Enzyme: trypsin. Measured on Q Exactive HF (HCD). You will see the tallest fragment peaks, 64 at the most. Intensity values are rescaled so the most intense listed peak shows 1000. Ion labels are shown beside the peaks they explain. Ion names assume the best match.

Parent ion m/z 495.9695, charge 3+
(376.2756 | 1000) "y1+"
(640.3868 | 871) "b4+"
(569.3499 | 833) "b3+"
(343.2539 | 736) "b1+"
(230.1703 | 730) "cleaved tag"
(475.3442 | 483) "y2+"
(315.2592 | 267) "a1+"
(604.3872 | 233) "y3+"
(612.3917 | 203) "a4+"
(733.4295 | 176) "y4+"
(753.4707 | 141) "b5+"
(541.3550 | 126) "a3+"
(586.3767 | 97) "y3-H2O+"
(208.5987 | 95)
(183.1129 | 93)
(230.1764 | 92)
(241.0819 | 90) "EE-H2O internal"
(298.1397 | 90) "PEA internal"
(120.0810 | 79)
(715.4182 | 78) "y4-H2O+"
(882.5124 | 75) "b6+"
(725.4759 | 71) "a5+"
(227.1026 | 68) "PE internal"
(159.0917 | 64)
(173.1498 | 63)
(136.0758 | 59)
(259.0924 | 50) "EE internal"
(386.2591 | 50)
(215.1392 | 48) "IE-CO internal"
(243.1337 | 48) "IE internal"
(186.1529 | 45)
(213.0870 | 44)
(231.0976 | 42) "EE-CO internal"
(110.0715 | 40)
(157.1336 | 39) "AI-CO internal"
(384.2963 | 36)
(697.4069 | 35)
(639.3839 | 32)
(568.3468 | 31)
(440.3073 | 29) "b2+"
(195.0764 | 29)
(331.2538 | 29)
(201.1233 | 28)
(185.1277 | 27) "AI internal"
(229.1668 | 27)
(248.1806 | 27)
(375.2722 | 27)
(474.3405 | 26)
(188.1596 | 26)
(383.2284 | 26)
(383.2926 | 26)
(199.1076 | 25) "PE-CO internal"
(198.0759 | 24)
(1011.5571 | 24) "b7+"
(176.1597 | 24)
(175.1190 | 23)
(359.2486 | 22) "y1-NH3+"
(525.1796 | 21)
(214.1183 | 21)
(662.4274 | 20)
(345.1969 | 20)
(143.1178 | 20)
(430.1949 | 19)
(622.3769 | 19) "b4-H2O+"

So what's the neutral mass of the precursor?
The m/z less the proton mass (1.00728), all multiplied by 3, is 1484.887 Da.

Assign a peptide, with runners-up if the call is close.
(tmt)-LPEAIEEVK(tmt), secure

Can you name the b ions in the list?
b1, b2, b3, b4, b5, b6 and b7.